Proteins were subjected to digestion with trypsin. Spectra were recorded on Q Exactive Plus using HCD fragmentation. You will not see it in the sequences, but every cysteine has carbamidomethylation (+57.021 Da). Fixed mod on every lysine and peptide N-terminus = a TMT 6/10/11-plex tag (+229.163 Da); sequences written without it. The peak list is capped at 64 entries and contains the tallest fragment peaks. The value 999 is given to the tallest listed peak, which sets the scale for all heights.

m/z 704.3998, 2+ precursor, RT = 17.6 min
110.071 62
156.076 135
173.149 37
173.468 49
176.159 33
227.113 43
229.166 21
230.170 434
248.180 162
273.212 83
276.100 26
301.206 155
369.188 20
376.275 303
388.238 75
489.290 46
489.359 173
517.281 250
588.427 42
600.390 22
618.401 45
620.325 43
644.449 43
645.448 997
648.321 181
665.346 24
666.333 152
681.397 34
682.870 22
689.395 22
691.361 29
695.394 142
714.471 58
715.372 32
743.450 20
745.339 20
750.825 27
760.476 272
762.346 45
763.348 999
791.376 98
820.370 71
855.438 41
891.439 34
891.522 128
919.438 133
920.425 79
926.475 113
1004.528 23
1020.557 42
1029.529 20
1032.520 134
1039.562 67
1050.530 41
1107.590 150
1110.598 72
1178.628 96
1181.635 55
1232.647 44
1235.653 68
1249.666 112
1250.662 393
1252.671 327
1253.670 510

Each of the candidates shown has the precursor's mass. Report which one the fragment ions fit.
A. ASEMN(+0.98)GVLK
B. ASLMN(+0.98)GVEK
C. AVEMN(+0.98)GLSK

A - ASEMN(+0.98)GVLK. Counting the matched b and y ions gives 16 for A, 6 for B and 4 for C.

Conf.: 0.99
Fragment assignments:
763.348	b5
645.448	y4
230.170	whole tag
376.275	y1
760.476	y5
517.281	b3
648.321	b4
489.359	y2
301.206	b1
1107.590	y8
695.394	prec-H2O++
1032.520	b8
919.438	b7
891.522	y6
273.212	a1
388.238	b2
820.370	b6
489.290	a3
620.325	a4
588.427	y3
1020.557	y7
891.439	a7
1004.528	a8
745.339	b5-H2O
743.450	y5-NH3